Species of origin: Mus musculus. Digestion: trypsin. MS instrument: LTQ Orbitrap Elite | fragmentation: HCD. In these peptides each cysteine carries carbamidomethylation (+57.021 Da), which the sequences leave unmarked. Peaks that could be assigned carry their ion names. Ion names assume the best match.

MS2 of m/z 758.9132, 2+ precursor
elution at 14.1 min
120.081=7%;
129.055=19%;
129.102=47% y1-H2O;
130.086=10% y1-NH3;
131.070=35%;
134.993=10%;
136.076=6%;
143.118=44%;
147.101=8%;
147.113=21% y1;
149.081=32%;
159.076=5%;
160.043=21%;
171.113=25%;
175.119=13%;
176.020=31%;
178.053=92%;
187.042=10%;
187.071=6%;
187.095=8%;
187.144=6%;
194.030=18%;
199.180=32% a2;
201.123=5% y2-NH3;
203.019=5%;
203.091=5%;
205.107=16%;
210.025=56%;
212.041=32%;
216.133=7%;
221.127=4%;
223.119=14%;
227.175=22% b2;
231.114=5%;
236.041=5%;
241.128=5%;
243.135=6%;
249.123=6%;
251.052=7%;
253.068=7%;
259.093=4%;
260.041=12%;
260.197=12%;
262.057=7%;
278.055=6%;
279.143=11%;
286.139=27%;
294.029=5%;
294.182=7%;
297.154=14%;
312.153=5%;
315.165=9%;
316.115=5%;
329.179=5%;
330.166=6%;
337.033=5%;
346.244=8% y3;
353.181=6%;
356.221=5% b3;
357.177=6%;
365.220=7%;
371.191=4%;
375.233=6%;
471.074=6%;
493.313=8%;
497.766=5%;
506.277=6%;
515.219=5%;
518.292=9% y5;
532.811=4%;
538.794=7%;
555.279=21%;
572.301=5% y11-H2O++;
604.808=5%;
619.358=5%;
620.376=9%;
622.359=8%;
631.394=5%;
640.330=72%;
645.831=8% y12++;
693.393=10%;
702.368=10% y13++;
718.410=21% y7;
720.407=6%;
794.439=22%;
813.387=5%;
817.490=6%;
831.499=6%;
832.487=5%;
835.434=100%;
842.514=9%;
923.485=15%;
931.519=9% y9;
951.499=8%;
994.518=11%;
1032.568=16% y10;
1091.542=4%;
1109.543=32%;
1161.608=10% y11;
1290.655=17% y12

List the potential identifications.
ILEETNVSLGDKAK (prob. 99%)

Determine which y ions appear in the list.
y1, y3, y5, y7, y9, y10, y11, y12 and y13.

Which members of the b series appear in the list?
b2 and b3.